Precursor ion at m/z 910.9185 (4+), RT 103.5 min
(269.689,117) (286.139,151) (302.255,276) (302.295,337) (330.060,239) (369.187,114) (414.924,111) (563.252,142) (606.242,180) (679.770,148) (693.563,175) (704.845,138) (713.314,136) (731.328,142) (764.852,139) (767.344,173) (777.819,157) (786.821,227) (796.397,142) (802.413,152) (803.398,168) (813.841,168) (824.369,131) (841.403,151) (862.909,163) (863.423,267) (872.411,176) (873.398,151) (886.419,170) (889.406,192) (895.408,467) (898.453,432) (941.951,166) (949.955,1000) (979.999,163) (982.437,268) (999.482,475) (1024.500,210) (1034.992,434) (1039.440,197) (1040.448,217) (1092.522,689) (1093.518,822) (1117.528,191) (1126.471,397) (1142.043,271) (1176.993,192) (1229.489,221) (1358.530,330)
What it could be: {"AGYRDGFGASGSCEVDAVCATQSGTRAYDNATAAVAK": "90%"}
Mods: none
Molecular formula: C150H234N46O56S2
Calculated mass: 3639.6318 Da
Mass error: +3.6 ppm
Share of listed intensity explained: 60%
Bonds covered: 16 of 36
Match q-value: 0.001
Observed mass: 3639.645 Da
Order not shown by the fragments: A1-D5, G6-F7, A20-S23, G24-A27, Y28-K37
What each peak is:
y(19)^2+: 949.96
y(22)^2+: 1092.52
y(20)^2+: 999.48
b(9): 895.41
y(21)^2+: 1034.99
y(18)^2+: 898.45
b(12): 1126.47
b(14): 1358.53
y(23)^2+: 1142.04
b(10): 982.44
b(16)^2+: 786.82
b(13): 1229.49
b(11) isotope: 1040.45
b(11): 1039.44
b(13)-H2O^2+: 606.24
b(7): 767.34
y(16)-H2O^2+: 803.40
b(17)-NH3^2+: 813.84
b(16)-H2O^2+: 777.82
int. VDA: 286.14
b(27)^3+: 873.40
b(14)^2+: 679.77
b(5): 563.25
y(14)^2+: 704.85
b(8): 824.37

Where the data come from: The digest was prepared with trypsin. Instrument: Q Exactive HF-X (fragmentation by HCD).